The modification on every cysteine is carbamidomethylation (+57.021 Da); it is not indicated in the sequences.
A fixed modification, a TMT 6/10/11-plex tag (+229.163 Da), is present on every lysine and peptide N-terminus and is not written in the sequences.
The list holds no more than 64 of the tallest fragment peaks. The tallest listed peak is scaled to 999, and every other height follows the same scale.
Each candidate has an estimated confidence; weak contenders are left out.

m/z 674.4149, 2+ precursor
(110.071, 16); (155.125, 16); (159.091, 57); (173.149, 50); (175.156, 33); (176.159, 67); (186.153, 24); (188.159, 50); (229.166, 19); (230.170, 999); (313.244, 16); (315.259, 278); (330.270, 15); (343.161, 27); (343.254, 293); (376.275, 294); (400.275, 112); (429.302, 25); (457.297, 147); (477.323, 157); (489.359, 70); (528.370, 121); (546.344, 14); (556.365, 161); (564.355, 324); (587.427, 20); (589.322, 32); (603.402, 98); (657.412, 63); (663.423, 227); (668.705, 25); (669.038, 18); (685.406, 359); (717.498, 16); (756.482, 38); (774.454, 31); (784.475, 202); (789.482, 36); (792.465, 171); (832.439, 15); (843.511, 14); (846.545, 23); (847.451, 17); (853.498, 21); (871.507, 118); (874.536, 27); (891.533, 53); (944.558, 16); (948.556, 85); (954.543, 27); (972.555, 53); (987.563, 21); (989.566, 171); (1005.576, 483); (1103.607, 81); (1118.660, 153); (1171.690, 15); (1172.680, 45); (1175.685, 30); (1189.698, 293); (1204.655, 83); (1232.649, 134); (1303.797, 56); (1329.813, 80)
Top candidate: IGGVEVSTK, almost certain, 99%
Mods: only the fixed ones | Molecular formula: C54[13C]8H108N12[15N]2O18 | Monoisotopic mass: 1346.8175 Da | Mass error: -1.7 ppm | Bond coverage: 8 of 8 | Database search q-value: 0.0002 | Protein match: UDP-N-acetylenolpyruvoylglucosamine reductase (murB, P61431) | Protein positions: 250-258 | Organism: Staphylococcus aureus | Neutral mass: 1346.815 Da | Order not shown by the fragments: none
Peak annotations:
230.17,intact tag
315.26,a1
343.16,GGVE internal
343.25,b1
376.28,y1
400.28,b2
429.30,a3
457.30,b3
477.32,y2
528.37,a4
546.34,y3-H2O
556.37,b4
564.36,y3
657.41,a5
663.42,y4
685.41,b5
756.48,a6
774.45,y5-H2O
784.48,b6
792.47,y5
843.51,a7
853.50,b7-H2O
871.51,b7
891.53,y6
944.56,a8
948.56,y7
954.54,b8-H2O
972.56,b8
987.56,y8-H2O
1005.58,y8

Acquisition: The sample was prepared from Staphylococcus aureus. The sample: tmt mix: ticagrelor doses and temperatures (2D thermal proteome profiling). The protease used was trypsin. Data acquired on Q Exactive.